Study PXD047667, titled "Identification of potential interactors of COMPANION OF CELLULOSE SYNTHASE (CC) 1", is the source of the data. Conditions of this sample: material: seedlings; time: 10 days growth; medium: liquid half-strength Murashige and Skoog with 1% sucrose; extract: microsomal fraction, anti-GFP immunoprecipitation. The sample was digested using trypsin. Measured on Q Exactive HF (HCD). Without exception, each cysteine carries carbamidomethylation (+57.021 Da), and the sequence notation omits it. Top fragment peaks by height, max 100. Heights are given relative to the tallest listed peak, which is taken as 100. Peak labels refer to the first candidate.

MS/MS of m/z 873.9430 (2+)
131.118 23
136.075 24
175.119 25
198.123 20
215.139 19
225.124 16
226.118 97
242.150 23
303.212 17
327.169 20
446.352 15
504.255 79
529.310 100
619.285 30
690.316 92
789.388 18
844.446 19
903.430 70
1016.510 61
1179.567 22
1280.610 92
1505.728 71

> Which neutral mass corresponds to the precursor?
Multiplying (m/z − 1.00728) by 2 gives a neutral mass of 1745.871 Da.

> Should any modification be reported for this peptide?
No.

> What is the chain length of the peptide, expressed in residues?
It has 16 residues.

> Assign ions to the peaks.
internal-QP	226.118
y12	1280.610
y7	690.316
y5	504.255
y14	1505.728
y9	903.430
y10	1016.510
y6	619.285
y1	175.119
Y immonium	136.075
b2	242.150
y11	1179.567
internal-PQT	327.169
internal-QP-CO	198.123
b7	844.446
y8	789.388
b2-NH3	225.124

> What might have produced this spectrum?
- IQPQTYLNVADNSGAR (confidence 0.99)

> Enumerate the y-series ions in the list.
y1, y5, y6, y7, y8, y9, y10, y11, y12 and y14.

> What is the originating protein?
Large ribosomal subunit protein uL14c (rpl14, P56792), residues 2 to 17.

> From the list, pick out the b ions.
b2 and b7.

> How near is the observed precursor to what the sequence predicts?
Against the calculated m/z of 873.9421, the error is +1.0 ppm.